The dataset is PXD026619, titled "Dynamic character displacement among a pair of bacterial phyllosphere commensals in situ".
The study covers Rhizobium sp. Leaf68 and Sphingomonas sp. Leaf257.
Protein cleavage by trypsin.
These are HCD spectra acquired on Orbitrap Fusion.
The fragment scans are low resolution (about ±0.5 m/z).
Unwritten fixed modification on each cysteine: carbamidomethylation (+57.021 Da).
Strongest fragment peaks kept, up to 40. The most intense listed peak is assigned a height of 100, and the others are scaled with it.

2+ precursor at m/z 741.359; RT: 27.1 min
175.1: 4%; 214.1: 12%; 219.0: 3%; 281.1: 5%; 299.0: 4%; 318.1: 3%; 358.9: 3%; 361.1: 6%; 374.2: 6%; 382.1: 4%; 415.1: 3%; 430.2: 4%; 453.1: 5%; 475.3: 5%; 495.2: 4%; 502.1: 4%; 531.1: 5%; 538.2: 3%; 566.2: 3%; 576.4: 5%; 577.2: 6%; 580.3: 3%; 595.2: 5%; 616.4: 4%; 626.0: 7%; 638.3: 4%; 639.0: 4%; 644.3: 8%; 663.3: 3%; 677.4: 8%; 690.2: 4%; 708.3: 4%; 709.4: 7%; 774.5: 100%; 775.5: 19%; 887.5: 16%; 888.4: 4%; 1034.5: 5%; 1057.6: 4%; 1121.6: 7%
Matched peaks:
* 175.1 = y1
* 374.2 = y4
* 475.3 = y5
* 576.4 = y6
* 677.4 = y7
* 774.5 = y8
* 887.5 = y9
* 1034.5 = y10
* 1121.6 = y11
* 214.1 = b3
* 361.1 = b4
* 595.2 = b6
* 708.3 = b7
* 430.2 = b5-H2O
* 577.2 = b6-H2O
* 690.2 = b7-H2O
* 775.5 = y8 13C
Leading candidate: AAAM(ox)SM(ox)IPTTTGAAR 99%
Elemental formula: C59H104N18O22S2
Calculated monoisotopic mass: 1480.7014 Da
Backbone bonds with an ion: 10 of 14
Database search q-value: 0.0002
Measured neutral mass: 1480.703 Da